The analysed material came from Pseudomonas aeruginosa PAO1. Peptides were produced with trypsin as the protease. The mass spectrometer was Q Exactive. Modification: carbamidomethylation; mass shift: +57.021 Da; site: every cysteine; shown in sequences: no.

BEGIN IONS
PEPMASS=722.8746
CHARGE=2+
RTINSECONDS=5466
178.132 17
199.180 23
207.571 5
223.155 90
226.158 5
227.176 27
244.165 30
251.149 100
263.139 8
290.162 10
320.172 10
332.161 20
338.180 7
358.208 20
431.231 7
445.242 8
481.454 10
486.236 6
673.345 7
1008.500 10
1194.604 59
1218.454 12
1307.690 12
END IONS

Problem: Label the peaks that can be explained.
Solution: 223.155 a2+, 244.165 y2+, 251.149 b2+, 320.172 b3-H2O+, 338.180 b3+, 358.208 y3+, 673.345 y6+, 1008.500 y9+, 1194.604 y11+, 1307.690 y12+

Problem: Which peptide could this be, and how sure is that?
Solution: HLSVSTFSVENPK [0.99]

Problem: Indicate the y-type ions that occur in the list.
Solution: y2, y3, y6, y9, y11 and y12.

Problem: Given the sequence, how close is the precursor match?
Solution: Since the calculated m/z is 722.8752, the error works out to -0.8 ppm.